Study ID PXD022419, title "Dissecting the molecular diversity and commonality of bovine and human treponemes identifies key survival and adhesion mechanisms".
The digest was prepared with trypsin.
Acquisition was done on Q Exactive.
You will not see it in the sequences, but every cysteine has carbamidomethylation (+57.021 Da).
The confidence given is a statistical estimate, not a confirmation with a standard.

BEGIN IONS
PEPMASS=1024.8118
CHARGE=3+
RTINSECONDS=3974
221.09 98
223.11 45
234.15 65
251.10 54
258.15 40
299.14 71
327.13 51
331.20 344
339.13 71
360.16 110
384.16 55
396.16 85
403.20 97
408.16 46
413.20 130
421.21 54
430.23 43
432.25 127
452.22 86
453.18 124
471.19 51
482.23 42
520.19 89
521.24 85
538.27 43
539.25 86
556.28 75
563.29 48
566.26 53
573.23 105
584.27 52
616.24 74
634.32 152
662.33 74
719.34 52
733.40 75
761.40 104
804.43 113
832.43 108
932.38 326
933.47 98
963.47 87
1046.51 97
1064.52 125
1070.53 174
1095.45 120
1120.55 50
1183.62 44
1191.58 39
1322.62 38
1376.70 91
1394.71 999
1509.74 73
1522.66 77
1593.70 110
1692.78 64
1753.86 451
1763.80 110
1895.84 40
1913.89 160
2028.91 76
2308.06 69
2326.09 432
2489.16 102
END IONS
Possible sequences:
1. YGLSYYPSLDCPFDPNLHEAVAMTPSK (0.99)
Mods: only the fixed ones
Formula: C139H202N32O43S2
Share of listed intensity explained: 67%
Bond coverage: 19 of 26
Source protein: Protein GrpE (grpE, A0A0B7GTD2)
Position in protein: 142-168
Residues whose order the peaks leave open: Y1-G2, L3-S4, P7-L9, P12-F13, P15-N16, S26-K27
Peak annotations:
| m/z | ion |
|---|---|
| 221.09 | b2+ |
| 223.11 | internal SY-CO |
| 234.15 | y2+ |
| 251.10 | internal SY |
| 258.15 | internal GLS |
| 299.14 | internal YY-CO |
| 327.13 | internal YY |
| 331.20 | y3+ |
| 360.16 | internal PFD |
| 403.20 | b4-H2O+ |
| 413.20 | internal PSLD |
| 421.21 | b4+ |
| 432.25 | y4+ |
| 520.19 | internal DCPF |
| 556.28 | a5+ |
| 563.29 | y5+ |
| 566.26 | b5-H2O+ |
| 573.23 | internal PSLDC |
| 584.27 | b5+ |
| 634.32 | y6+ |
| 662.33 | internal PNLHEA |
| 733.40 | y7+ |
| 804.43 | y8+ |
| 933.47 | y9+ |
| 1070.53 | y10+ |
| 1183.62 | y11+ |
| 1376.70 | y13-H2O+ |
| 1394.71 | y13+ |
| 1509.74 | y14+ |
| 1753.86 | y16+ |
| 1913.89 | y17+ |
| 2028.91 | y18+ |
| 2308.06 | y21-H2O+ |
| 2326.09 | y21+ |
| 2489.16 | y22+ |